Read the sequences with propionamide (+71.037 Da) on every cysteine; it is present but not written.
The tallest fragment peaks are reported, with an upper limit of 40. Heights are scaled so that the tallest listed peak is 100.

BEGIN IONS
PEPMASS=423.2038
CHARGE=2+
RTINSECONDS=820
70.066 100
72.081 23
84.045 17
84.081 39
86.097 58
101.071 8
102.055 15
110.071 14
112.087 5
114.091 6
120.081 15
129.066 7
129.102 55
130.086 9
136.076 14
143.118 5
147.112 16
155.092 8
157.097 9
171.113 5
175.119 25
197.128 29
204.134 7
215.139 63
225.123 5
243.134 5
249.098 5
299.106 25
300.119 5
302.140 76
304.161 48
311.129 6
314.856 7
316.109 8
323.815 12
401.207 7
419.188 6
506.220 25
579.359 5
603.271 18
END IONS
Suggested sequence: ELPSDER
Confidence in the match: confident, 98%
Molecular formula: C34H56N10O15
Theoretical neutral mass: 844.3927 Da
Matched intensity: 58%
Peak labels:
immonium P: 70.066
immonium E-H2O: 84.045
immonium L/I: 86.097
a1: 102.055
immonium R-NH3: 112.087
y1: 175.119
a2: 215.139
b2-H2O: 225.123
b2: 243.134
int. PSD: 300.119
y5^2: 302.140
y2: 304.161
y3: 419.188
y4: 506.220
y5: 603.271

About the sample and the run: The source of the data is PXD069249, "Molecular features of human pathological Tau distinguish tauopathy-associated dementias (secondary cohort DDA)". organism=Homo sapiens. Proteolytic enzyme: trypsin. Recorded with HCD fragmentation (instrument: Q Exactive HF).